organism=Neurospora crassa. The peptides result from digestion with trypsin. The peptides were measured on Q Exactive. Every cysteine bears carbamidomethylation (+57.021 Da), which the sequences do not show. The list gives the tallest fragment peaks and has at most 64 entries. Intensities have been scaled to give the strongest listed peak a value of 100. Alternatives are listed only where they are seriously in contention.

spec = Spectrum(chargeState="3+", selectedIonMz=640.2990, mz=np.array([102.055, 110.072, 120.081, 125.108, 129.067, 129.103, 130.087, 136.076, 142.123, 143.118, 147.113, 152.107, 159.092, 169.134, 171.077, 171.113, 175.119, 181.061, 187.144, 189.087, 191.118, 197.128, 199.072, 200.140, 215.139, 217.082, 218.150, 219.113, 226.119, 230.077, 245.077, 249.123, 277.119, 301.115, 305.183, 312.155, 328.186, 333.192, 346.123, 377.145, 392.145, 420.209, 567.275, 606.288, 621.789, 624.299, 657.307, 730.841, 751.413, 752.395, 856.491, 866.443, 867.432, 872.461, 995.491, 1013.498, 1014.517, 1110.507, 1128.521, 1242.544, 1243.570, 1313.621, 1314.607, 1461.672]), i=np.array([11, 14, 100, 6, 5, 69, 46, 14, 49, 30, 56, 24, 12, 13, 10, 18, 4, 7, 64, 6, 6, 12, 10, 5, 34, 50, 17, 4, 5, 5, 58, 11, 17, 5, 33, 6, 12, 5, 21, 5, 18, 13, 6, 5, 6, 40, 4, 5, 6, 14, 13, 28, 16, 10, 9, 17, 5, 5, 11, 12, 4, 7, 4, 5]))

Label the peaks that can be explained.
y1 (147.113); y2 (218.150); y3 (305.183); y4 (420.209); y5 (567.275); y6 (624.299); y7 (752.395); y8 (866.443); y9 (1013.498); y10 (1128.521); y11++ (621.789); y12 (1313.621); y12++ (657.307); y13++ (730.841); b2 (215.139); b5 (606.288); y1-H2O (129.103); y1-NH3 (130.087); y2-H2O (200.140); y9-H2O (995.491); y10-H2O (1110.507); b2-H2O (197.128); b3-H2O (312.155); a2 (187.144); int. TD-CO (189.087); int. FA-CO (191.118); int. TD-H2O (199.072); int. TD (217.082); int. FA (219.113); int. ND (230.077); int. DE (245.077); int. EF-CO (249.123); int. EF (277.119); int. AND (301.115); int. KGF (333.192); int. TDE (346.123); int. NDF (377.145); int. DEF (392.145); immonium E (102.055); immonium F (120.081)

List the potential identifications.
LTDEFANDFNKGFDSAK
P(correct): 0.99

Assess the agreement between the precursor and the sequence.
The theoretical value, m/z 640.2988, yields a relative error of +0.4 ppm.

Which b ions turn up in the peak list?
b2 and b5.

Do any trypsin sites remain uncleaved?
Missed sites: 1, after K11.